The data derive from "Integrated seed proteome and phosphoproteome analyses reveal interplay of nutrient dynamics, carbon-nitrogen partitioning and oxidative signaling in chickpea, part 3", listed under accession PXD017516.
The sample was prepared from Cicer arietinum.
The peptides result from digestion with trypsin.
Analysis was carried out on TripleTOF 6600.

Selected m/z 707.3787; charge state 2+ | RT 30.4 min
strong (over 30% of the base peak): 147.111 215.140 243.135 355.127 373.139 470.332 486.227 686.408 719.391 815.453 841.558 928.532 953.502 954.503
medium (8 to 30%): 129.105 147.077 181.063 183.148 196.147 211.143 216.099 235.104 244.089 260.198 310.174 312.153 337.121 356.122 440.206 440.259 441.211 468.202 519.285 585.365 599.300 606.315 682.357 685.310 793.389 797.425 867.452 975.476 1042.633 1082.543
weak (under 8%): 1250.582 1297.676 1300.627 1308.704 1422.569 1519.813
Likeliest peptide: EDQLLETDPILK
Estimated probability: 0.99
Other possibilities: nothing close
PTMs: none | Error: +2.1 ppm | Share of listed intensity explained: 53% | Bond coverage: 8 of 11 | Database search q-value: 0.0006 | From protein: Uncharacterized protein LOC101488529 (LOC101488529, A0A1S2Y6K3) | Residues: 48-59
Annotation:
m/z 147.111: y1
m/z 260.198: y2
m/z 470.332: y4
m/z 585.365: y5
m/z 686.408: y6
m/z 815.453: y7
m/z 928.532: y8
m/z 373.139: b3
m/z 486.227: b4
m/z 599.300: b5
m/z 797.425: y7-18
m/z 355.127: b3-18
m/z 468.202: b4-18
m/z 183.148: internal-PI-28
m/z 211.143: internal-PI
m/z 215.140: internal-LE-28
m/z 243.135: internal-LE